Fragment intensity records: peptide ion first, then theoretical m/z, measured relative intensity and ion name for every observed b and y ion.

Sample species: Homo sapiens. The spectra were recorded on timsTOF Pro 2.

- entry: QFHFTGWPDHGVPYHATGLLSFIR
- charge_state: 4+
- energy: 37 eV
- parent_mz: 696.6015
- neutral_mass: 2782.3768
ProductMz       int Annotation
  276.134        39        b2
  374.739        36      y6++
  413.193        39        b3
  435.271        48        y3
  453.774         4      y8++
  489.293        34      y9++
  522.303        29        y4
  557.822        52     y10++
  560.262        24        b4
  627.278        44     b10++
  635.388        83        y5
  639.354        50     y11++
  655.789        43     b11++
  661.309        14        b5
  687.880        47     y12++
  705.323        45     b12++
  718.331        29        b6
  737.414        57     y13++
  748.472        20        y6
  765.925        41     y14++
  805.493        81        y7
  834.454        40     y15++
  835.381       100     b14++
  891.968        43     y16++
  903.910        29     b15++
  904.410        40        b7
  906.541        47        y8
  940.494        11     y17++
  977.578        49        y9
 1033.534        42     y18++
 1062.045        37     y19++
 1112.568        30     y20++
 1114.637        18       y10
 1116.490        31        b9
 1131.548        29     b20++
 1186.103        21     y21++
 1277.700        25       y11
 1305.140         4     b23++
 1374.753        18       y12

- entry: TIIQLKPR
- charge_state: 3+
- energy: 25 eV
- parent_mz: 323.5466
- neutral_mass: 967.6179
ProductMz       int Annotation
  136.589         4      y2++
  272.172        34        y2
  321.208        54      y5++
  328.223        25        b3
  400.267        32        y3
  513.351        90        y4
  641.409       100        y5

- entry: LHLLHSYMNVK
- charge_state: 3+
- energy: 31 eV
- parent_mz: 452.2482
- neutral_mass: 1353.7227
ProductMz       int Annotation
  360.224        59        y3
  364.234       100        b3
  477.318         8        b4
  741.360        76        y6
  878.419        43        y7

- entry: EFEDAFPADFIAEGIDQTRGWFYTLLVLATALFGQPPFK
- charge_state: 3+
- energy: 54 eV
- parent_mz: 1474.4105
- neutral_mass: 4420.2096
ProductMz       int Annotation
  488.287       100        y4
  673.367        57        y6
  739.293        61        b6
  820.435        36        y7
  933.519        36        y8
 1169.479         7       b10
 1501.878         7       y14
 1517.219        43     b26++
 1570.334         7     y28++

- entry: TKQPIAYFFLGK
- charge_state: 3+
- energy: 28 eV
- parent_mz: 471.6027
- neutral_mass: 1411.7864
ProductMz       int Annotation
  317.218        73        y3
  455.261        72        b4
  464.287        63        y4
  568.345        43        b5
  611.355        61        y5
  639.382        45        b6
  802.446        30        b7
  845.456       100        y7

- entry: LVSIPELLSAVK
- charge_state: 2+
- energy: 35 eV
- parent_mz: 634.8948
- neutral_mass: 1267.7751
ProductMz       int Annotation
  300.192        32        b3
  404.250        60        y4
  517.334        40        y5
  630.419        28        y6
  856.514       100        y8
  969.598        24        y9
 1056.630        25       y10
 1155.698        20       y11

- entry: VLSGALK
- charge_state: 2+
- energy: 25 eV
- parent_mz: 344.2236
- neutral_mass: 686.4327
ProductMz       int Annotation
  260.197        23        y2
  331.234        46        y3
  388.255        31        y4
  475.287       100        y5
  588.372        63        y6

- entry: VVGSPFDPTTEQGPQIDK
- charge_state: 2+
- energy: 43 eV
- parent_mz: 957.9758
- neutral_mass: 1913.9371
ProductMz       int Annotation
  343.198        74        b4
  587.319        11        b6
  600.335        34        y5
  657.357        43        y6
  702.346       100        b7
  785.415        65        y7
  900.446        26        b9
  914.458        55        y8
 1001.494        42       b10
 1015.505        28        y9
 1213.606        48       y11
 1315.616        39       b13
 1328.633        27       y12